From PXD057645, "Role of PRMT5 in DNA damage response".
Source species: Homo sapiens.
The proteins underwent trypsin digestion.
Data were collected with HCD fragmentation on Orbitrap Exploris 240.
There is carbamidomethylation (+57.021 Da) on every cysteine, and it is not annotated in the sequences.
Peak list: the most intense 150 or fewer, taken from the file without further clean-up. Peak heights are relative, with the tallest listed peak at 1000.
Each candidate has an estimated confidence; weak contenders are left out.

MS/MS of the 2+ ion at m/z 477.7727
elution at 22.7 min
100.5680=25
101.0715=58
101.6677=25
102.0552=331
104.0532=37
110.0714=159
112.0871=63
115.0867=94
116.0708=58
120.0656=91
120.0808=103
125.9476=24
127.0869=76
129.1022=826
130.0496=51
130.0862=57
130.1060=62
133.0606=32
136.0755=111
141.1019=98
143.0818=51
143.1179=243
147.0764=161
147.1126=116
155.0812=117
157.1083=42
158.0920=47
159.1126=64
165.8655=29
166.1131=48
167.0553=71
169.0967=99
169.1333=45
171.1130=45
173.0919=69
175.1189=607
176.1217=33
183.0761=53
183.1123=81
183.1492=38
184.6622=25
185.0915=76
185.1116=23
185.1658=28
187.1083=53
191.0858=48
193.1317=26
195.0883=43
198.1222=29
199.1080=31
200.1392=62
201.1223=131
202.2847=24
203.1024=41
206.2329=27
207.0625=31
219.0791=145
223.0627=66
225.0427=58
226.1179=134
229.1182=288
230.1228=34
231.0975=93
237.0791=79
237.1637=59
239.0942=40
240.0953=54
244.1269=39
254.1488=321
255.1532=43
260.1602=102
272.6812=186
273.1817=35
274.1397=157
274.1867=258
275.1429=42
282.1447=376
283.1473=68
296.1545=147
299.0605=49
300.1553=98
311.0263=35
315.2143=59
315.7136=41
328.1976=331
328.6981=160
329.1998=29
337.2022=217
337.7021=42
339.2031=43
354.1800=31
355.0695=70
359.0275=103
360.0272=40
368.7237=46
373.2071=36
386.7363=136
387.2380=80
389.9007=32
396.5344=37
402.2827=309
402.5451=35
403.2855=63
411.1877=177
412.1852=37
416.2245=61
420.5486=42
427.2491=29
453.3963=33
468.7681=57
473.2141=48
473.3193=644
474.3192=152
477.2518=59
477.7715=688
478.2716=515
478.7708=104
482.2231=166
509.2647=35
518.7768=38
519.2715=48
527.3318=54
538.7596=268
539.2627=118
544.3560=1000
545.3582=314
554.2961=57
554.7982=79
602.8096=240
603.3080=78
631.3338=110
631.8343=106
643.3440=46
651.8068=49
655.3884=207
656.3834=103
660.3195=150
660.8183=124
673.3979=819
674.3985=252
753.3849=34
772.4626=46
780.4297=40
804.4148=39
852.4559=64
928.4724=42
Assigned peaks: y(1) = 175.12 | y(2) = 274.19 | y(3) = 402.28 | y(4) = 473.32 | y(4)^2 = 237.16 | y(5) = 544.36 | y(5)^2 = 272.68 | y(6) = 673.40 | y(6)^2 = 337.20 | y(7) = 772.46 | y(7)^2 = 386.74 | b(2) = 183.08 | b(3) = 282.14 | b(4) = 411.19 | b(5) = 482.22 | b(8) = 780.43 | y(1)-H2O = 157.11 | y(1)-NH3 = 158.09 | y(5)-NH3 = 527.33 | y(6)-H2O = 655.39 | y(6)-H2O^2 = 328.20 | a(2) = 155.08 | a(3) = 254.15 | precursor-H2O^2 = 468.77 | precursor^2 = 477.77 | int. AA-CO = 115.09 | int. AA = 143.08 | int. AV-CO = 143.12 | int. AV = 171.11 | int. AK = 200.14 | int. VE-CO = 201.12 | int. VE = 229.12 | int. AVE = 300.16 | Q immonium = 101.07 | E immonium = 102.06 | R-NH3 immonium = 112.09 | y(1)+i = 176.12 | int. VE+i = 230.12 | a(3)+i = 255.15 | y(5)^2+i = 273.18 | b(3)+i = 283.15 | y(6)-H2O^2+i = 328.70 | y(6)-H2O^2+2i = 329.20 | y(6)^2+i = 337.70 | y(7)^2+i = 387.24 | y(3)+i = 403.29 | y(4)+i = 474.32 | precursor^2+i = 478.27 | precursor^2+2i = 478.77 | y(5)+i = 545.36 | y(6)+i = 674.40
Candidate: [-17.0265]-QAVEAAKVR (99%)
Modified residues: cyclisation to pyroglutamate on the N-terminus | Formula: C41H71N13O13 | Mass error: +1.5 ppm | Explained intensity: 59%